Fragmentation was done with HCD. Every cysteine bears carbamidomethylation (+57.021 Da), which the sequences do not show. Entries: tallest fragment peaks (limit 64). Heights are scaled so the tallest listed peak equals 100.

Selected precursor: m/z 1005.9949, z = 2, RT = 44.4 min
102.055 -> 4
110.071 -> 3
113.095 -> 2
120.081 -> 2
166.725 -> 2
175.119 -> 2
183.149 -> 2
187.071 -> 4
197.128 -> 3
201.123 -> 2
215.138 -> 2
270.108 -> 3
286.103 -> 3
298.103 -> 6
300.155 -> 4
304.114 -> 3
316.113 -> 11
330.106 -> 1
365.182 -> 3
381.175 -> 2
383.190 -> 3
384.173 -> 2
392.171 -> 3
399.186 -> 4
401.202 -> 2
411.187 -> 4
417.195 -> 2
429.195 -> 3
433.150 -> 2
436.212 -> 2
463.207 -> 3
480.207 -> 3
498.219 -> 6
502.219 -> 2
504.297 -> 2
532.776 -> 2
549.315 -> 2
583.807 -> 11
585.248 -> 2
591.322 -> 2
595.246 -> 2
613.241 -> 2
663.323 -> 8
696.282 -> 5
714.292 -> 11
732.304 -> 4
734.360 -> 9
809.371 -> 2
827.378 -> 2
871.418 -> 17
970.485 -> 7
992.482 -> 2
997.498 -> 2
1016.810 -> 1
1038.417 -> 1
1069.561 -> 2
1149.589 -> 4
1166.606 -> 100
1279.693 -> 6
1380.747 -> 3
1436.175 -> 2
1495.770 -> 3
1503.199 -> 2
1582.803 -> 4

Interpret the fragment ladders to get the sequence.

For the precursor at m/z 1005.9949 in charge state 2+, the neutral mass is 2009.975 Da.

In the y series, reading runs from the C-terminus and begins at water plus a proton (19.018):
y1 175.119: +156.101 = R
y3 392.171: +217.052 = possibly C(+57.02) + G
y4 463.207: +71.036 = A
y6 663.323: +200.116 = possibly L/I + S, or T + V
y7 734.360: +71.037 = A
y8 871.418: +137.058 = H
y9 970.485: +99.067 = V
y10 1069.561: +99.076 = V
y11 1166.606: +97.045 = P
y12 1279.693: +113.087 = L/I
y13 1380.747: +101.054 = T
y14 1495.770: +115.023 = D
y15 1582.803: +87.033 = S
Gap from the last y ion to MH+: 428.18 = unidentified residues

b ions: N-terminus first, starting mass one proton (1.007):
b(n) 187.071: +186.064 = possibly W, or A + D, or E + G
b(n) 316.113: +129.042 = E
b(n) 429.195: +113.082 = L/I
b(n) 732.304: +303.109 = unidentified residues

What the steps support is [gap 186.064]ELSDTLPVVHA[gap 200.116]A[gap 217.052]R; they leave the rest open. I and L are not distinguished.

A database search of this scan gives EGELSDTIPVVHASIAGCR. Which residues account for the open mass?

- EG: calculated 186.064, observed 186.064
- SI: calculated 200.116, observed 200.116
- GC[+57.0215]: calculated 217.052, observed 217.052
Peptide mass: 2009.984 Da (calculated).

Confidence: very high
Identified fragments:
* 102.055 = a1
* 110.071 = Imm-H
* 175.119 = y1
* 187.071 = b2
* 197.128 = internal-PV
* 201.123 = internal-LS
* 215.138 = internal-TI
* 286.103 = internal-SDT-H2O
* 298.103 = b3-H2O
* 300.155 = internal-GEL
* 304.114 = internal-SDT
* 316.113 = b3
* 392.171 = y3
* 401.202 = a4
* 411.187 = b4-H2O
* 417.195 = internal-LSDT
* 429.195 = b4
* 463.207 = y4
* 498.219 = b5-H2O
* 583.807 = y11++
* 591.322 = internal-PVVHAS
* 613.241 = b6-H2O
* 663.323 = y6
* 714.292 = b7-H2O
* 732.304 = b7
* 734.360 = y7
* 827.378 = b8-H2O
* 871.418 = y8
* 970.485 = y9
* 1069.561 = y10
* 1149.589 = y11-NH3
* 1166.606 = y11
* 1279.693 = y12
* 1380.747 = y13
* 1495.770 = y14
* 1582.803 = y15